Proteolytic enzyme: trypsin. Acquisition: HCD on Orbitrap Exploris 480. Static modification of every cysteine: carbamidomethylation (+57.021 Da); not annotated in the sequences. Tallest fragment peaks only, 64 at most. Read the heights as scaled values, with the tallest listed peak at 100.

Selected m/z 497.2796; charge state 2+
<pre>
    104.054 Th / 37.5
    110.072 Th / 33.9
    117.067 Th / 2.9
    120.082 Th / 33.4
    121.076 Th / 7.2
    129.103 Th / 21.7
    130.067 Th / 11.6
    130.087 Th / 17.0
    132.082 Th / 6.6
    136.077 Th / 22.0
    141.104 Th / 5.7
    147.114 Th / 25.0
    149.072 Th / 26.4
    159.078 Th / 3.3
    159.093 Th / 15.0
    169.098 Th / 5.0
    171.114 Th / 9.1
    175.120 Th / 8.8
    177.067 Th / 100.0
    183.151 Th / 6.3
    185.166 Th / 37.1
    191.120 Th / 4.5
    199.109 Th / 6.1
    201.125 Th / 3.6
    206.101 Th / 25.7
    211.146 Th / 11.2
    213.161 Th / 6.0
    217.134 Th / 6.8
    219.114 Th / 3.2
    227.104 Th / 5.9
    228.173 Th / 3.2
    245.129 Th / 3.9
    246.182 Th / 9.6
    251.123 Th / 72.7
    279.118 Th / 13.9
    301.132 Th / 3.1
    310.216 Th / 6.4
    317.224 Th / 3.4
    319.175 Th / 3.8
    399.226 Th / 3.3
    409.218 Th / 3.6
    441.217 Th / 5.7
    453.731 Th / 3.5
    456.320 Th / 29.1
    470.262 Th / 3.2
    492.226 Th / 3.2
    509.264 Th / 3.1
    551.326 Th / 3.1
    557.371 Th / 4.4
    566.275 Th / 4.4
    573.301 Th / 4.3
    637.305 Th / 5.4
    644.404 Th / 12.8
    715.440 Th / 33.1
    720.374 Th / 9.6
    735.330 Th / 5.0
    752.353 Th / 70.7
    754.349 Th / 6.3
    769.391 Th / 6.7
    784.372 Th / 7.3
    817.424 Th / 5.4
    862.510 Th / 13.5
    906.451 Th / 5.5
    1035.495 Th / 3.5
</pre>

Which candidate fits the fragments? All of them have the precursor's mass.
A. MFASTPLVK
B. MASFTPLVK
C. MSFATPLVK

A, sequence MFASTPLVK.

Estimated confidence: high
Ion assignments: 104.054 is imm(M), 120.082 is imm(F), 129.103 is y1-H2O, 130.087 is y1-NH3, 147.114 is y1, 228.173 is y2-H2O, 246.182 is y2, 251.123 is a2, 279.118 is b2, 310.216 is internal PLV, 399.226 is internal STPL, 456.320 is y4, 557.371 is y5, 644.404 is y6, 715.440 is y7, 862.510 is y8